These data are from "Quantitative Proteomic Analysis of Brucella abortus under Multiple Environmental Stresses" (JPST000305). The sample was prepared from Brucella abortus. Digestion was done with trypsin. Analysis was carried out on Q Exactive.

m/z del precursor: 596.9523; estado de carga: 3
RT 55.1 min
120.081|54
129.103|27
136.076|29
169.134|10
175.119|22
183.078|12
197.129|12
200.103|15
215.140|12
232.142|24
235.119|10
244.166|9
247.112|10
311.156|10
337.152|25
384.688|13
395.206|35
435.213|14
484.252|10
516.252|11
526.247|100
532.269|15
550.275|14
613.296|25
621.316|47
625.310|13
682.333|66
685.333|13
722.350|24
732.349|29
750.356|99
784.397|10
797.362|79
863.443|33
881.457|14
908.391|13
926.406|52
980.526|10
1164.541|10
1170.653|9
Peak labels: 175.119 [y1]; 232.142 [y2]; 395.206 [y3]; 526.247 [y4]; 625.310 [y5]; 682.333 [y6]; 797.362 [y7]; 926.406 [y8]; 235.119 [b2]; 550.275 [b5]; 621.316 [b6]; 311.156 [b6^2]; 750.356 [b7]; 863.443 [b8]; 1164.541 [b11]; 908.391 [y8-H2O]; 532.269 [b5-H2O]; 732.349 [b7-H2O]; 613.296 [internal-PPFAAE]; 120.081 [imm(F)]; 136.076 [imm(Y)]
Best hit: HPPFAAEIEDGVMYGR
Conf.: 99%
Modified residues: none
Mass error: +2.8 ppm
Explained intensity: 75%
Bond coverage: 12 of 15
Source protein: Succinyl-diaminopimelate desuccinylase (dapE, Q576T3)
Protein positions: 88-103